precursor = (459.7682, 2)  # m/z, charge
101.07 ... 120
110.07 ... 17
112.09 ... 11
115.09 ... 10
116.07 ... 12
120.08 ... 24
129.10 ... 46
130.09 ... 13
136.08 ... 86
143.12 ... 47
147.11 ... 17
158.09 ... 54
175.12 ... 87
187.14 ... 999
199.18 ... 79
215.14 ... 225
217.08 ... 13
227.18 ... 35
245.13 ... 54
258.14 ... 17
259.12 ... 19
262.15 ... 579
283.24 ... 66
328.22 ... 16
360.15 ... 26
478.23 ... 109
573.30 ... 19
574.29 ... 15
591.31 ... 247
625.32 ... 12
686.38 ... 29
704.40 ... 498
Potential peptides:
1. TIILTDSR - 0.99
Modifications: none
Calculated monoisotopic mass: 917.5182 Da
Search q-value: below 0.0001
Labelled peaks: [(187.14, "a2"), (262.15, "y2"), (704.40, "y6"), (591.31, "y5"), (215.14, "b2"), (478.23, "y4"), (175.12, "y1"), (199.18, "int(II-CO)"), (158.09, "y1-NH3"), (245.13, "y2-NH3"), (227.18, "int(II)"), (686.38, "y6-H2O"), (360.15, "y3-NH3"), (573.30, "y5-H2O"), (328.22, "b3"), (574.29, "y5-NH3"), (217.08, "int(TD)"), (112.09, "R-NH3 immonium")]

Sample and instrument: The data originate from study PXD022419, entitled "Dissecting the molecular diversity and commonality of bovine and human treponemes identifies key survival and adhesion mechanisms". Protease for the digest: trypsin. MS/MS acquired on Q Exactive.